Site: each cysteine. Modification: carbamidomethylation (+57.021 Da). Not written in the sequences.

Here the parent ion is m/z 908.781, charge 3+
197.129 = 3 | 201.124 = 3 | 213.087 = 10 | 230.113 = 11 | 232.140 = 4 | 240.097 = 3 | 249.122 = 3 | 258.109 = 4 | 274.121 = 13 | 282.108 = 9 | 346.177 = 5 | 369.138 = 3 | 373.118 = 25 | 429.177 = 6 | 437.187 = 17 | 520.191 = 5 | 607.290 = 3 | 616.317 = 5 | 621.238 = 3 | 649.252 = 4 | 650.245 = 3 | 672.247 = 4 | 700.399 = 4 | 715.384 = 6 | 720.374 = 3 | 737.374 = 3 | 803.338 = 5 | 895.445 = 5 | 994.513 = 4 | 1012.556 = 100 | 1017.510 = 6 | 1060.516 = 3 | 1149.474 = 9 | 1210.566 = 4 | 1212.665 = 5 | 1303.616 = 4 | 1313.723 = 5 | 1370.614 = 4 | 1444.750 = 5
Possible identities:
1. [Delta:H(2)C(2)]-DACFTSLMNTLMTSLPSLVQQQGR [uncertain]
Observed mass: 2723.321 Da
Peak labels: 201.124 = internal-SL, 213.087 = b2, 232.140 = y2, 249.122 = internal-FT, 373.118 = b3, 520.191 = b4, 616.317 = y5, 621.238 = b5, 715.384 = y6, 803.338 = b7-H2O, 1012.556 = y9, 1149.474 = b10-H2O, 1212.665 = y11, 1313.723 = y12, 1444.750 = y13

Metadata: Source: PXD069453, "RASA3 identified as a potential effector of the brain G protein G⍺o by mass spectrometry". Sample species: Mus musculus. Experimental condition: material: whole brain lysate immunoprecipitate; treatment: anti-Gαo IP, GDP; dose: 100 µM nucleotide; extract: gel plug in-gel tryptic digest. Enzyme: trypsin. What were the spectra measured on? Q Exactive Plus.